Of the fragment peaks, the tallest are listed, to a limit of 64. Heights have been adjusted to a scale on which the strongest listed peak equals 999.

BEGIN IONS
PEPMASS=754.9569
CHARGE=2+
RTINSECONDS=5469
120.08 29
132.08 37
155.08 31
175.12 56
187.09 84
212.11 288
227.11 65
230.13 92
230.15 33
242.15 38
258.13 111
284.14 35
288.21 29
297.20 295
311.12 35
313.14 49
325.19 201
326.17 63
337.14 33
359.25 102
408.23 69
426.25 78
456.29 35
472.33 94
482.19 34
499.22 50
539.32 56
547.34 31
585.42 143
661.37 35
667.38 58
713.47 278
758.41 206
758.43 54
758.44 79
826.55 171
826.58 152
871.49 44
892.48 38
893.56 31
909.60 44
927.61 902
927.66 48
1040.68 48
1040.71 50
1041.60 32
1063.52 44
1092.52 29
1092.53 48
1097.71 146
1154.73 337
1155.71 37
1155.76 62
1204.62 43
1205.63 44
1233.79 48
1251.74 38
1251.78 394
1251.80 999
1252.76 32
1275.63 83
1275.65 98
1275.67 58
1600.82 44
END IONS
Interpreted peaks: 175.12 y(1) +R | 288.21 y(2) +I | 359.25 y(3) +A | 472.33 y(4) +L | 585.42 y(5) +L | 713.47 y(6) +Q | 826.55 y(7) +L | 927.61 y(8) +T | 1040.68 y(9) +I | 1097.71 y(10) +G | 1154.73 y(11) +G | 1251.78 y(12) +P | 258.13 b(2) +AW | 909.60 y(8)-H2O | 1233.79 y(12)-H2O | 230.13 a(2) | 325.19 int. PGGI | 539.32 int. PGGITL
Peptide: AWPGGITLQLLAIR (0.99)
Modified residues: none
Chemical formula: C71H117N19O17
Error: +7.8 ppm
Measured neutral mass: 1507.899 Da

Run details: The sample originates from Chlamydomonas reinhardtii. Recorded for this sample: strain: CC-2895 6145c mt-; genotype: wild type; material: cells; medium: Tris-acetate-phosphate (TAP); time: mid-log phase; treatment: N-propargylmaleimide labelling. The protease used was trypsin. The instrument used was TripleTOF 5600.